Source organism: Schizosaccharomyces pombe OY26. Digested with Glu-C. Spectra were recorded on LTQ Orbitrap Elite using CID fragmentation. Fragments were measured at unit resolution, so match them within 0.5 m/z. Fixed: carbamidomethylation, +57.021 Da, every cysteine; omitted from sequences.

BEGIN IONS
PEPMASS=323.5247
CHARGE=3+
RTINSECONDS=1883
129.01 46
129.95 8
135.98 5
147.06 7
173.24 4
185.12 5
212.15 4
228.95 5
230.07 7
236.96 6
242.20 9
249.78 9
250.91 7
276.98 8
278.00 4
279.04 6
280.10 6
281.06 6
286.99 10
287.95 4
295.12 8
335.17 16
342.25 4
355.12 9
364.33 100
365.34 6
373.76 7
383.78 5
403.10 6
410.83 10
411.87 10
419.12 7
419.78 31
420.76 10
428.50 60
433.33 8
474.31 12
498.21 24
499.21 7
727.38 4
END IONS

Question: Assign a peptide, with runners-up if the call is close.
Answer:
1. LKTKYGMK | firm, 99%

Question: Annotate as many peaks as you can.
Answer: {"y6(2+)": 364.33, "y7(2+)": 428.50, "y1-H2O": 129.01, "y4": 498.21, "y3": 335.17, "b7(2+)": 411.87, "b2": 242.20, "y4(2+)": 249.78, "y6-H2O(2+)": 355.12, "y1": 147.06, "y4+i": 499.21, "imm(Y)": 135.98, "y6": 727.38}

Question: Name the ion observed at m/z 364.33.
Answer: At m/z 364.33 the ion is y6(2+), which denotes the last 6 residues (TKYGMK), charge 2+.